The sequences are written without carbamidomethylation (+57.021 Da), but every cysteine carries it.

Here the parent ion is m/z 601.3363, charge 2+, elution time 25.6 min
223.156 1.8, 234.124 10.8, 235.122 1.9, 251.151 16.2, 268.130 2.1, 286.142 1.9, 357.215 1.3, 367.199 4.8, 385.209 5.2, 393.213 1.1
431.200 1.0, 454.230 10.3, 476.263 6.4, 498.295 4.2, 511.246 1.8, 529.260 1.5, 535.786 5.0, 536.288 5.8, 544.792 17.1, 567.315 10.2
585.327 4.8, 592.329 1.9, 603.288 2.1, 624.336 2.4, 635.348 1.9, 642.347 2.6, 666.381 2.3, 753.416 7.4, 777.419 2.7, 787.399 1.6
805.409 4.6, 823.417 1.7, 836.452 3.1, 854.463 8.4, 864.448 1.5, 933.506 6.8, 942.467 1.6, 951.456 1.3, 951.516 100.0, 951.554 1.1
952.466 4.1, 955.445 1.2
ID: IHPTSVISGYK (0.99)
Elemental formula: C55H88N14O16; Calculated monoisotopic mass: 1200.6503 Da; Bond coverage: 8 of 10; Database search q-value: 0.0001; Observed mass: 1200.658 Da
Peaks accounted for: 367.199 y3; 454.230 y4; 567.315 y5; 666.381 y6; 753.416 y7; 854.463 y8; 951.516 y9; 476.263 y9^2+; 544.792 y10^2+; 251.151 b2; 536.288 b5; 635.348 b6; 836.452 y8-H2O; 933.506 y9-H2O; 535.786 y10-H2O^2+; 223.156 a2; 592.329 parent-H2O^2+; 268.130 int. PTS-H2O; 286.142 int. PTS; 357.215 int. VISG; 385.209 int. PTSV; 498.295 int. PTSVI; 585.327 int. PTSVIS

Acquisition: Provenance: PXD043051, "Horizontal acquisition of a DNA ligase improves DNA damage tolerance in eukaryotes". This sample is of Adineta vaga origin. Sample conditions: material: whole animal soluble protein extract. Protease: trypsin. Data acquired on timsTOF Pro.